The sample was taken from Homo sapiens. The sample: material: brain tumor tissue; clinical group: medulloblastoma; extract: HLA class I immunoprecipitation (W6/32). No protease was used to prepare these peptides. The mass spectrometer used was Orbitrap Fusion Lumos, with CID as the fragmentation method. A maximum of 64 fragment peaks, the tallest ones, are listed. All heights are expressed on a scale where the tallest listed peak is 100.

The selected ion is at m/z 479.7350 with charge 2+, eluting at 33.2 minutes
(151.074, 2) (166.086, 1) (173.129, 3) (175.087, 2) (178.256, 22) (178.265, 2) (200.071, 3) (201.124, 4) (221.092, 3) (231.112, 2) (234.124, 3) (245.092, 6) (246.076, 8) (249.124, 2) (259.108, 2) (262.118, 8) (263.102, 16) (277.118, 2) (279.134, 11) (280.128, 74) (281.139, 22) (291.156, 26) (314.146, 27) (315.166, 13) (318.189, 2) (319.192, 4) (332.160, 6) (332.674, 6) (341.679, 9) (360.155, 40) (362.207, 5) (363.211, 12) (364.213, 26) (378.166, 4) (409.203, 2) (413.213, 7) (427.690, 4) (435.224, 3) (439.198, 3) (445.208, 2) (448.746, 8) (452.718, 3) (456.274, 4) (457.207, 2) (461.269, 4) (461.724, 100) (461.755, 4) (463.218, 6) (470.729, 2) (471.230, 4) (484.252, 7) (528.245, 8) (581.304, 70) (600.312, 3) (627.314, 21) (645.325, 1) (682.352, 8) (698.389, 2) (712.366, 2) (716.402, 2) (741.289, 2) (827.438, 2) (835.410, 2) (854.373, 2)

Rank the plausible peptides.
EFTPAVHAS, secure

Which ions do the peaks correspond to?
y3 314.146 | y4 413.213 | y5 484.252 | y6 581.304 | y6(2+) 291.156 | y7 682.352 | y7(2+) 341.679 | b2 277.118 | b3 378.166 | b6 645.325 | y7-H2O(2+) 332.674 | b2-H2O 259.108 | b3-H2O 360.155 | b4-H2O 457.207 | b5-H2O 528.245 | b6-H2O 627.314 | b8-H2O 835.410 | a2 249.124 | precursor-H2O(2+) 470.729

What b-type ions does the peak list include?
b2, b3 and b6.